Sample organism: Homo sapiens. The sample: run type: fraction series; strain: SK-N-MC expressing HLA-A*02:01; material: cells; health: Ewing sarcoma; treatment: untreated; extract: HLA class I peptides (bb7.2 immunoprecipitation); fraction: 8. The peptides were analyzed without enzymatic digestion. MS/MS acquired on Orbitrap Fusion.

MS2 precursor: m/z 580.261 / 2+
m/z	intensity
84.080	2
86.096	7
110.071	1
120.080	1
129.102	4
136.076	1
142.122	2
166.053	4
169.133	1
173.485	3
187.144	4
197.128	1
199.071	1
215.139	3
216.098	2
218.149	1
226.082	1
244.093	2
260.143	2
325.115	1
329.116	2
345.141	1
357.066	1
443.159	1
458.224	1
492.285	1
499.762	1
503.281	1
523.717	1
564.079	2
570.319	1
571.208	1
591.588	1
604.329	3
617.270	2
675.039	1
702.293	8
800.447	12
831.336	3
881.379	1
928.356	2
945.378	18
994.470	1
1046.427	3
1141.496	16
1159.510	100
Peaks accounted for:
166.053 → y1 +M(+15.99)
329.116 → y2 +Y
443.159 → y3 +N
702.293 → y5 +MK
831.336 → y6 +E
945.378 → y7 +N
1046.427 → y8 +T
523.717 → y8++
215.139 → b2 +LT
458.224 → b4 +NE
994.470 → b8
881.379 → y7-CH4SO
928.356 → y7-NH3
197.128 → b2-H2O
187.144 → a2
1159.510 → p
345.141 → int TNE
84.080 → imm. K-NH3
86.096 → imm. L/I
136.076 → imm. Y
Ranking: {"LTNEMKNYM(+15.99)": "99%"}
Modifications: oxidation on M9; Share of listed intensity explained: 71%; Taxon: Homo sapiens; Precursor neutral mass: 1158.507 Da